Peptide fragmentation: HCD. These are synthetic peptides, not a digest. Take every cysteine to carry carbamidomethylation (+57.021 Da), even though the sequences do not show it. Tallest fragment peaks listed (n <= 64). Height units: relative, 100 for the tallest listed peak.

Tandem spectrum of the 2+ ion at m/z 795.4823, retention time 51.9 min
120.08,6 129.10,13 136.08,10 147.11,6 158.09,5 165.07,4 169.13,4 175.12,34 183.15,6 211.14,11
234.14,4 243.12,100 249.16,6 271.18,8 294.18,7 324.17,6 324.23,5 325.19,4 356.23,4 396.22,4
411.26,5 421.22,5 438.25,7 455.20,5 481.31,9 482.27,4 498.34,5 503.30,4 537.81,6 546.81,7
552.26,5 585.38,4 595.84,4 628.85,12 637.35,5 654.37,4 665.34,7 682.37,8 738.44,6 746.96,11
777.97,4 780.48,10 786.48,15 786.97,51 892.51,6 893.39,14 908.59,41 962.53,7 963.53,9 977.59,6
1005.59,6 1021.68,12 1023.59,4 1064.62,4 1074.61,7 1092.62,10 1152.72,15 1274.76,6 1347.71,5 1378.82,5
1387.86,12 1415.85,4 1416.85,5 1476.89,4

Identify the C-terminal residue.
Arginine, written R.

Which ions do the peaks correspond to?
175.12 y1 +R | 498.34 y4 +PLL | 585.38 y5 +S | 908.59 y8 +PLL | 1021.68 y9 +L | 1152.72 y10 +M | 746.96 y13 2+ +PSR | 438.25 b4 | 682.37 b6 +ML | 892.51 b8 +PL | 1005.59 b9 +L | 503.30 b9 2+ | 1092.62 b10 +S | 546.81 b10 2+ | 1415.85 b13 +PLL | 158.09 y1-NH3 | 271.18 y2-NH3 | 481.31 y4-NH3 | 1378.82 y12-NH3 | 738.44 y13-NH3 2+ | 421.22 b4-NH3 | 552.26 b5-NH3 | 665.34 b6-NH3 | 1074.61 b10-H2O | 537.81 b10-H2O 2+ | 977.59 a9 | 1064.62 a10 | 786.48 parent-H2O 2+ | 786.97 parent-NH3 2+ | 183.15 internal-LP-CO | 211.14 internal-LP | 324.23 internal-LPL | 411.26 internal-PLLS | 1416.85 b13 isotope

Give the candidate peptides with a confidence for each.
PPSRMLPLLSPLLR
Estimated confidence: secure, 99%

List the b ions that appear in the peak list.
b4, b6, b8, b9, b10 and b13.

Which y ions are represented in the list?
y1, y4, y5, y8, y9, y10 and y13.

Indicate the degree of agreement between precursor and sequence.
The calculated m/z equals 795.4816; accordingly, the error equals +0.8 ppm.

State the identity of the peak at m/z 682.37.
The peak at m/z 682.37 is b6: the first 6 residues (PPSRML), charge 1+.